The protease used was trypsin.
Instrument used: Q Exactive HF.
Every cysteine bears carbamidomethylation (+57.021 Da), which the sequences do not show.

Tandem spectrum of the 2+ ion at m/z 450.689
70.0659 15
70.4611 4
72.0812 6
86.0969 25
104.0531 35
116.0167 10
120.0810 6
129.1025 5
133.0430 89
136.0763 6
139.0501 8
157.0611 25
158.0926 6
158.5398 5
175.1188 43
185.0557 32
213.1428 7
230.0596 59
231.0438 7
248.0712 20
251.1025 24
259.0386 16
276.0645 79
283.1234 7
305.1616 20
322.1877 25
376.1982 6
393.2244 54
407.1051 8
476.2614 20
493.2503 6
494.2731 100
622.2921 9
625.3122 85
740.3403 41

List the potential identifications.
CDMTAFR
How sure: almost certain

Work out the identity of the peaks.
104.0531: imm. M, 120.0810: imm. F, 133.0430: a1, 158.0926: y1-NH3, 175.1188: y1, 248.0712: a2, 276.0645: b2, 305.1616: y2-NH3, 322.1877: y2, 376.1982: y3-NH3, 393.2244: y3, 407.1051: b3, 476.2614: y4-H2O, 494.2731: y4, 625.3122: y5, 740.3403: y6

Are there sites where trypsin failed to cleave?
No missed sites.

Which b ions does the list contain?
b2 and b3.

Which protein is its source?
DUF6421 family protein (NMQ05_14960, A0ACD4B4T4, Microbacterium maritypicum), residues 287 to 293 (not unique: other genes encoding it, 3).

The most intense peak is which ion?
Ion y4 is the peak at m/z 494.2731: the last 4 residues (TAFR), charge 1+.